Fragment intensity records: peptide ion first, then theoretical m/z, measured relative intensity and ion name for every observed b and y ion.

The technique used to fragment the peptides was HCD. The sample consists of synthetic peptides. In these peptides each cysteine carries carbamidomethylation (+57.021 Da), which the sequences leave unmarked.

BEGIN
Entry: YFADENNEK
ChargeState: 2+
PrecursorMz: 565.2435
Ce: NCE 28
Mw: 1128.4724
ProductMz	RA	Annotation
147.113	2.0	y1
311.139	20.0	b2
382.176	3.0	b3
390.198	2.0	y3
483.712	3.0	y8^2
504.241	4.0	y4
633.284	10.0	y5
748.311	20.0	y6
819.348	100.0	y7
966.416	23.0	y8
END

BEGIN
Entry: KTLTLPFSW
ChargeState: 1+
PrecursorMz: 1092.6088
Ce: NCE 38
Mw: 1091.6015
ProductMz	RA	Annotation
205.097	49.0	y1
230.150	34.0	b2
292.129	100.0	y2
343.234	36.0	b3
439.198	12.0	y3
444.282	27.0	b4
536.250	61.0	y4
557.366	34.0	b5
649.334	14.0	y5
END

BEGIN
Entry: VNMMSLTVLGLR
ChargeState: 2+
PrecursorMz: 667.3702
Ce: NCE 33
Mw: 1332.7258
ProductMz	RA	Annotation
175.119	8.0	y1
214.119	92.0	b2
288.203	2.0	y2
345.159	32.0	b3
345.224	16.0	y3
458.309	16.0	y4
476.200	2.0	b4
557.377	16.0	y5
658.425	43.0	y6
771.509	27.0	y7
858.541	100.0	y8
989.581	59.0	y9
1120.622	43.0	y10
1234.665	7.0	y11
END

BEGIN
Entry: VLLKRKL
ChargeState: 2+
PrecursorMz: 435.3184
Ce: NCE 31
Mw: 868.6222
ProductMz	RA	Annotation
213.160	22.0	b2
260.197	2.0	y2
272.700	5.0	y4^2
329.242	27.0	y5^2
369.771	4.0	b6^2
385.784	42.0	y6^2
416.298	8.0	y3
544.393	45.0	y4
657.477	100.0	y5
770.561	23.0	y6
END

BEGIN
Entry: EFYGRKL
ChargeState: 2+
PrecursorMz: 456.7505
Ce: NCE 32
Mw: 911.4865
ProductMz	RA	Annotation
132.102	3.0	y1
237.163	1.0	y4^2
260.197	4.0	y2
277.118	7.0	b2
318.695	23.0	y5^2
391.203	24.0	b6^2
392.229	12.0	y6^2
416.298	3.0	y3
473.319	68.0	y4
636.383	100.0	y5
653.304	3.0	b5
781.399	8.0	b6
783.451	8.0	y6
END

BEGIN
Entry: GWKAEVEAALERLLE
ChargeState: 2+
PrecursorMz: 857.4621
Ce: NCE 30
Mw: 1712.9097
ProductMz	RA	Annotation
148.060	3.0	y1
244.108	27.0	b2
261.145	4.0	y2
372.203	13.0	b3
443.240	54.0	b4
530.330	15.0	y4
572.283	37.0	b5
659.372	16.0	y5
670.852	11.0	b12^2
671.351	30.0	b6
727.394	21.0	b13^2
735.912	70.0	y13^2
772.456	23.0	y6
783.936	20.0	b14^2
800.394	9.0	b7
828.951	3.0	y14^2
843.493	35.0	y7
871.431	7.0	b8
914.531	53.0	y8
942.468	7.0	b9
1043.573	69.0	y9
1055.552	3.0	b10
1142.642	57.0	y10
1184.595	2.0	b11
1271.684	62.0	y11
1340.696	1.0	b12
1342.721	100.0	y12
1453.780	1.0	b13
1470.816	9.0	y13
END